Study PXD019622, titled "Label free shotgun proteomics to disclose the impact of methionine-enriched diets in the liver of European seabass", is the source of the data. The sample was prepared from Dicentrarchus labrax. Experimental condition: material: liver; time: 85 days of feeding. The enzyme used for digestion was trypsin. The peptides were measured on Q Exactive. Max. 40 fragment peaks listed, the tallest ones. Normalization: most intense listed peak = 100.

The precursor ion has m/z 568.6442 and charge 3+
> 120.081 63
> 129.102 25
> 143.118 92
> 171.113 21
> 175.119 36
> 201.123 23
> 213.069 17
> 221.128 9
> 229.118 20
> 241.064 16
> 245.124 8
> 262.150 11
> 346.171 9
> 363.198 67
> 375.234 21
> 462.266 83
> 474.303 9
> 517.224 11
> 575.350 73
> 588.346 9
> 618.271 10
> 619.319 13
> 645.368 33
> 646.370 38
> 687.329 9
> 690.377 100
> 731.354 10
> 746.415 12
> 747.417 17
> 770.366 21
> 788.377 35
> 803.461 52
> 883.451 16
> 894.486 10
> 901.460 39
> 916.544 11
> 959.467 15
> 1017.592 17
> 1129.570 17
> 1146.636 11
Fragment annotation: a2 = 143.118 | b2 = 171.113 | y1 = 175.119 | VT internal = 201.123 | LD internal = 229.118 | y2-NH3 = 245.124 | y2 = 262.150 | y3-NH3 = 346.171 | y3 = 363.198 | y4 = 462.266 | y5 = 575.350 | b7 = 687.329 | y6 = 690.377 | b8-H2O = 770.366 | b8 = 788.377 | y7 = 803.461 | b9-H2O = 883.451 | b9 = 901.460 | y8 = 916.544 | y9 = 1017.592 | b11 = 1129.570 | y10 = 1146.636
Call: GIGSDKETILDLVTSR
Probability correct: 99%
Molecular formula: C72H126N20O27; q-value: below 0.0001; Protein: Annexin (anxa6, A0A8C4HR28); Measured neutral mass: 1702.911 Da